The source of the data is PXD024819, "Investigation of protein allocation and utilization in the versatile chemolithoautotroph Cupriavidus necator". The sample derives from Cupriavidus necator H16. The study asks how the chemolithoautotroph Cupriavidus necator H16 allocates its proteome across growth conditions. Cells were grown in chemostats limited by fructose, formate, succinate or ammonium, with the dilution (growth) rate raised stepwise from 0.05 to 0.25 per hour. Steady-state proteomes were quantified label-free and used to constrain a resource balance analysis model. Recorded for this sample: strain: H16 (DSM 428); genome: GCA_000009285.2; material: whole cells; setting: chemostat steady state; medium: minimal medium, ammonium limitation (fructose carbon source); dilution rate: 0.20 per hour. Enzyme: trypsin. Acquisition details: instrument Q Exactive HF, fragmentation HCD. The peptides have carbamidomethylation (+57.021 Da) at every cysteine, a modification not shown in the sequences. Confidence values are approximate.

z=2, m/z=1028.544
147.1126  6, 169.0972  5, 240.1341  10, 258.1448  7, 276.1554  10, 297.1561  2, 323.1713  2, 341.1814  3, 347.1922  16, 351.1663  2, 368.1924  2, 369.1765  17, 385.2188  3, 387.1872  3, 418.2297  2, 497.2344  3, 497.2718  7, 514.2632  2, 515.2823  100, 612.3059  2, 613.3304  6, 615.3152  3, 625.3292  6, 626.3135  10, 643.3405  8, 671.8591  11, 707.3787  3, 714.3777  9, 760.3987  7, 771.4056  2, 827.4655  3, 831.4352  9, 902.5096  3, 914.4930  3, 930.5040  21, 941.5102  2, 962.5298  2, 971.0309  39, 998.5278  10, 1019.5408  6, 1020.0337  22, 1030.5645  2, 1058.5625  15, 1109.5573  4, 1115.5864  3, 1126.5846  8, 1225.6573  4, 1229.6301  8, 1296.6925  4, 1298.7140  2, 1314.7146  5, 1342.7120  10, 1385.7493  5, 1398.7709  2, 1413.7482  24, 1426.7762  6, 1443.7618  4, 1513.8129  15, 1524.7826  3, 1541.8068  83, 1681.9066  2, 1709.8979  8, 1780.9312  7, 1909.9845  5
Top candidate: DLREVFAVQGNLAQPAAEK - confident, 99%
Mods: none
Formula: C90H146N26O29
Monoisotopic mass: 2055.0749 Da
Share of listed intensity explained: 96%
Protein's organism: Cupriavidus necator
Precursor neutral mass: 2055.073 Da
Fragment annotation: y1+ = 147.1126; PA internal = 169.0972; PAA internal = 240.1341; y2-H2O+ = 258.1448; y2+ = 276.1554; AQP internal = 297.1561; y3+ = 347.1922; b3-NH3+ = 368.1924; PAAE internal = 369.1765; b3+ = 385.2188; y4+ = 418.2297; b4-NH3+ = 497.2344; y5-H2O+ = 497.2718; b4+ = 514.2632; y5+ = 515.2823; b5+ = 613.3304; b11++ = 615.3152; y6-H2O+ = 625.3292; y6-NH3+ = 626.3135; y6+ = 643.3405; b12++ = 671.8591; b13++ = 707.3787; y7+ = 714.3777; b6+ = 760.3987; b14++ = 771.4056; y8+ = 827.4655; b7+ = 831.4352; a8+ = 902.5096; y17++ = 914.4930; b8+ = 930.5040; y9+ = 941.5102; y18++ = 971.0309; y10+ = 998.5278; precursor-H2O++ = 1019.5408; precursor-NH3++ = 1020.0337; a9+ = 1030.5645; b9+ = 1058.5625; y11-NH3+ = 1109.5573; b10+ = 1115.5864; y11+ = 1126.5846; y12+ = 1225.6573; b11+ = 1229.6301; y13+ = 1296.6925; a12+ = 1314.7146; b12+ = 1342.7120; a13+ = 1385.7493; b13+ = 1413.7482; y14+ = 1443.7618; a14+ = 1513.8129; b14-NH3+ = 1524.7826; b14+ = 1541.8068; a16+ = 1681.9066; b16+ = 1709.8979; b17+ = 1780.9312; b18+ = 1909.9845